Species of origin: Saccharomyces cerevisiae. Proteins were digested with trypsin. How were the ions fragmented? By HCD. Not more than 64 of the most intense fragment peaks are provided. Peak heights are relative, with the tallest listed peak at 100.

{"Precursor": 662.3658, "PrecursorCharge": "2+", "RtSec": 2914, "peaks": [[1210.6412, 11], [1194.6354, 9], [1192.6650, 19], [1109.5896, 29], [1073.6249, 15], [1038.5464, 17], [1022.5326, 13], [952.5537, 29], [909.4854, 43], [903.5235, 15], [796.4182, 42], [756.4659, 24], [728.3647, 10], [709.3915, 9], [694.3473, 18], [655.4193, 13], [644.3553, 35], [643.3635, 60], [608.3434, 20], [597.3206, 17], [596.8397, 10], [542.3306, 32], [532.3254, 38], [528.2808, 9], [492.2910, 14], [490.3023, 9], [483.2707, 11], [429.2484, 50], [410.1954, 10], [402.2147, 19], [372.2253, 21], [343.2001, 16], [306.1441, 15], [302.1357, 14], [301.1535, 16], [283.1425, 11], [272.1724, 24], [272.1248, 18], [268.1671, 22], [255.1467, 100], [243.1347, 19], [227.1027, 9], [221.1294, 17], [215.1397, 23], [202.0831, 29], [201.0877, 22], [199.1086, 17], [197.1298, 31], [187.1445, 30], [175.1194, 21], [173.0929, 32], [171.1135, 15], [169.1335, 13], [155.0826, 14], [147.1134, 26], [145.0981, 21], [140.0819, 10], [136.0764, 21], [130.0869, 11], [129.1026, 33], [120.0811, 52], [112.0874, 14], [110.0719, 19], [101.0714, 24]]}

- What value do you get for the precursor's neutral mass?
  Result 1322.717 Da; calc: (m/z − 1.00728) × 2.

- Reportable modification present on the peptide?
  No reportable modification.

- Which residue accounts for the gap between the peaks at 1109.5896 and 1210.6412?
  The step is 101.0516; threonine (T) has residue mass 101.0477 and matches it.

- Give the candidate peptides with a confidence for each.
  ITAELSTFSNIK, probability 0.99

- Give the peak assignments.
  120.0811 = F immonium | 129.1026 = y1-H2O | 130.0869 = y1-NH3 | 147.1134 = y1 | 187.1445 = a2 | 197.1298 = b2-H2O | 215.1397 = b2 | 268.1671 = b3-H2O | 302.1357 = int(TAE) | 608.3434 = y5 | 709.3915 = y6 | 796.4182 = y7 | 1038.5464 = y9 | 1109.5896 = y10 | 1210.6412 = y11